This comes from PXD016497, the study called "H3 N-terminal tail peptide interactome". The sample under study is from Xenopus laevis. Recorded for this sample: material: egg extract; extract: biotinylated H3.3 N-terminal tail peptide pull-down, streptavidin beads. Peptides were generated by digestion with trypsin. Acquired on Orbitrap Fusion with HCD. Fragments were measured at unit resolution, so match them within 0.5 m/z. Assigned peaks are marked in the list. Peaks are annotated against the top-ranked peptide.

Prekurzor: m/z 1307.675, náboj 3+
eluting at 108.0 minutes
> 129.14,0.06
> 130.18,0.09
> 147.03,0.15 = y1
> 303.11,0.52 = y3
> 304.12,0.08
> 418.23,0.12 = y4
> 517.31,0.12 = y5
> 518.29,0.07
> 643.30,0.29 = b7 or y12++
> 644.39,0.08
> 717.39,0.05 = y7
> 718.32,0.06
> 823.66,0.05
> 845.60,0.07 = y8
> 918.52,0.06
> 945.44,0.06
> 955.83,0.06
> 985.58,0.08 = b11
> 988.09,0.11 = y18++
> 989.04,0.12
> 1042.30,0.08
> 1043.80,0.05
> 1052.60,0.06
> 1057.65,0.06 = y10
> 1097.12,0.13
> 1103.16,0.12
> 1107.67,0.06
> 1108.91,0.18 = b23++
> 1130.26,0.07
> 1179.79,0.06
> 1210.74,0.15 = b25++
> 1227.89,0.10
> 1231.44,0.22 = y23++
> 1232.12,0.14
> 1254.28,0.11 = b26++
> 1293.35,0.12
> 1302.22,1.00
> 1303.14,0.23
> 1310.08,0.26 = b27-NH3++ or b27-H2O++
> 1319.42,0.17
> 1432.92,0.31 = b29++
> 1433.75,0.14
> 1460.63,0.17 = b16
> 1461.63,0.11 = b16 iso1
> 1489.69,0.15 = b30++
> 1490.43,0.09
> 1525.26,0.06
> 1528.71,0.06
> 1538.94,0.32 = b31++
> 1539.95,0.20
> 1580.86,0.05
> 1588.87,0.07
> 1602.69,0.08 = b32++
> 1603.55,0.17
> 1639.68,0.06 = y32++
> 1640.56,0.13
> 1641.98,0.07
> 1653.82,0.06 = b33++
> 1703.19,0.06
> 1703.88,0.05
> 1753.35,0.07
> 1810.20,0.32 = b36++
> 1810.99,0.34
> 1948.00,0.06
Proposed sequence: RGTGGVDTAAVGGVFDVSNADRLGFSEVELVQTVVDGVK, probability 99%
Modified residues: none | Formula: C169H274N48O59 | Calculated monoisotopic mass: 3919.9916 Da | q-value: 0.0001 | Precursor neutral mass: 3920.003 Da | Order not fixed by the main ion series: R1-D7, T8-V11, G12-D16, V17-D21, R22-L23, G24-F25, E27-E29, G37-V38